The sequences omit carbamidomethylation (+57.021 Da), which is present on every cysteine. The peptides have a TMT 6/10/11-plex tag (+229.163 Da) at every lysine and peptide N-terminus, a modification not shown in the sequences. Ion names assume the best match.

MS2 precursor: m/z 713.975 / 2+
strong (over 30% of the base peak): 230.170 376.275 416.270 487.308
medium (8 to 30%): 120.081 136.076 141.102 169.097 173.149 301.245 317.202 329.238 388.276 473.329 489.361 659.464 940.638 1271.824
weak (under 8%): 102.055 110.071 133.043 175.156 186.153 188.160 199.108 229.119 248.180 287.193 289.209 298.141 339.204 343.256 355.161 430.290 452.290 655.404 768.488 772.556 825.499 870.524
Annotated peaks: y1 +K 376.275, y2 +I 489.361, y4 +GL 659.464, y5 +L 772.556, y7 +PA 940.638, b1 +S 317.202, b2 +V 416.270, b3 +A 487.308, b5 +PA 655.404, b6 +L 768.488, b7 +G 825.499, a1 289.209, a2 388.276, internal AP-CO 141.102, internal AP 169.097, internal VAPA 339.204, internal PALGL 452.290, tag ion 230.170
Best hit: SVAPALGLIK [0.99]
Mods: only the fixed ones | Molecular formula: C61[13C]8H121N13[15N]2O16 | Calculated monoisotopic mass: 1425.9325 Da | Share of listed intensity explained: 64% | Protein's organism: Equus caballus | Precursor neutral mass: 1425.935 Da | Peptide ends: one end was not made by the enzyme | Order taken from the database: P4-A5

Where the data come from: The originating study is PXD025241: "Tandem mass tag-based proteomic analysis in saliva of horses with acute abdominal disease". The biological material was derived from Equus caballus. The sample: material: saliva; mixed conditions: acute abdominal disease and healthy horses with pooled internal standard. Proteins were subjected to digestion with trypsin. Instrument = Q Exactive Plus.